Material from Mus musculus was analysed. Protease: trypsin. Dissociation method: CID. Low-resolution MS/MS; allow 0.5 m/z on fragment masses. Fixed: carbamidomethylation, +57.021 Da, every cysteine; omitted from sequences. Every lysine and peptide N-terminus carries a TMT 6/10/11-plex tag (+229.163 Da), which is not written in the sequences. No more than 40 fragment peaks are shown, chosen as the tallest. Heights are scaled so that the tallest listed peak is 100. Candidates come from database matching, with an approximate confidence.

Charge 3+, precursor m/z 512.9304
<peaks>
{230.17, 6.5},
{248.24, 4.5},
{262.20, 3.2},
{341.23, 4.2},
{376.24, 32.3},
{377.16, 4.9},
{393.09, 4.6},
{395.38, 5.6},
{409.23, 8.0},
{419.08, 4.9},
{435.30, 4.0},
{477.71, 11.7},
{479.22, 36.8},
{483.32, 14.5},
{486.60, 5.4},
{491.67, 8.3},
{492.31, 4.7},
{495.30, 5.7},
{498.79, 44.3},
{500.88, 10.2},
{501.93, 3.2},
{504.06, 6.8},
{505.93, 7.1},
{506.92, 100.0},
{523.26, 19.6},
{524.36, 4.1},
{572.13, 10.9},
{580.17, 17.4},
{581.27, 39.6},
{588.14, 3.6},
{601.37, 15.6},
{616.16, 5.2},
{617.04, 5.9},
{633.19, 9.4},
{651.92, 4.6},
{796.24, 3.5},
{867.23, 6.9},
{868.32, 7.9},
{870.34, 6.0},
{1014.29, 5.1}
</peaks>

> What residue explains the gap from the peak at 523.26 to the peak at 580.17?
The step is 56.91; glycine (G) has residue mass 57.02 and matches it.

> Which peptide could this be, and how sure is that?
YTSCDTGFK, 0.99

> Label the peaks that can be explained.
y2++ (262.20), y4++ (341.23), y1 (376.24), y1 13C (377.16), b1 (393.09), b6++ or y6++ (479.22), b7-H2O++ (498.79), precursor-H2O+++ (506.92), y2 (523.26), y2 13C (524.36), b8-H2O++ (572.13), y3 (580.17), b3 or b8++ (581.27), y5 (796.24), b7 (1014.29)

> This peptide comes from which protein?
Cytosolic purine 5'-nucleotidase (Nt5c2, Q3V1L4), residues 178 to 186.

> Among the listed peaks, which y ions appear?
y1, y2, y3, y4 and y5.